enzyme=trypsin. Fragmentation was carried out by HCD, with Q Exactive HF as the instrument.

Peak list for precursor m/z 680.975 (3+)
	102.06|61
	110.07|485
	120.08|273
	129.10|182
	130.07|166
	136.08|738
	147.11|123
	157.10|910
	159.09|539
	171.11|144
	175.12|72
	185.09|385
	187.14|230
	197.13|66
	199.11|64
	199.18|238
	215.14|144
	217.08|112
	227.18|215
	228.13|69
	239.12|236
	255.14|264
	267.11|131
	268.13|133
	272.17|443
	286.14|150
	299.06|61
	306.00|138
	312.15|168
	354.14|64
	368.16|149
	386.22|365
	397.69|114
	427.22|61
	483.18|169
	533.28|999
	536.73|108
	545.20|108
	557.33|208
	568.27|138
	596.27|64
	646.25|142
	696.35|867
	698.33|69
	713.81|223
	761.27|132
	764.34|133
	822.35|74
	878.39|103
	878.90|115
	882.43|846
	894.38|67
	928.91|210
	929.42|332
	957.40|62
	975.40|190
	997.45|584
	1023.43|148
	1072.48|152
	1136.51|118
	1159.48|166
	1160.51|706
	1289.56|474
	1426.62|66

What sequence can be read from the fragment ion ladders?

Precursor record: m/z 680.975 | charge 3+ | neutral mass 2039.903 Da.

y series from the C-terminal end, starting value H2O + H+ (19.018):
y1 175.12: +156.10 = R
y2 272.17: +97.05 = P
y3 386.22: +114.05 = N
y4 533.28: +147.06 = F
y5 696.35: +163.07 = Y
y6 882.43: +186.08 = W
y7 997.45: +115.02 = D
y8 1160.51: +163.06 = Y
y9 1289.56: +129.05 = E
y10 1426.62: +137.06 = H
The whole peptide (MH+) lies 614.29 above the last y ion, matching a stretch of undetermined residues

In the b series, reading runs from the N-terminus and begins at a proton (1.007):
b2 185.09: +184.08 = possibly P + S (order not shown)
b3 286.14: +101.05 = T
b? 1159.48: +873.34 = a stretch of undetermined residues

Given the precursor mass, the b ion at 286.14 and the y ion at 1426.62 break bonds that are 329.16 apart: a stretch of undetermined residues

So far the sequence reads (184.08 Da)T(329.16 Da)HEYDWYFNPR, with masses in place of the unread parts.

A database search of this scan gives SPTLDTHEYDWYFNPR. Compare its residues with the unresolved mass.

Gap 184.08 -> SP (184.085)
Gap 329.16 -> LDT (329.159)
Its calculated mass is 2039.901 Da, and the precursor gives 2039.903.

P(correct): 99%
Identified fragments:
  102.06 imm. E
  110.07 imm. H
  120.08 imm. F
  136.08 imm. Y
  157.10 a2
  159.09 imm. W
  171.11 internal PT-CO
  175.12 y1
  185.09 b2
  187.14 internal TL-CO
  197.13 internal TL-H2O
  199.11 internal PT
  215.14 internal TL
  217.08 internal DT
  239.12 internal TH
  255.14 y2-NH3
  267.11 internal HE
  268.13 b3-H2O
  272.17 y2
  286.14 b3
  354.14 internal DTH
  368.16 internal THE
  386.22 y3
  427.22 internal PTLD
  483.18 internal DTHE
  533.28 y4
  545.20 internal HEYD
  696.35 y5
  713.81 y10^2
  764.34 y11^2
  878.39 y13^2
  882.43 y6
  928.91 y14^2
  929.42 y14^2 isotope
  997.45 y7
  1159.48 b10
  1160.51 y8
  1289.56 y9
  1426.62 y10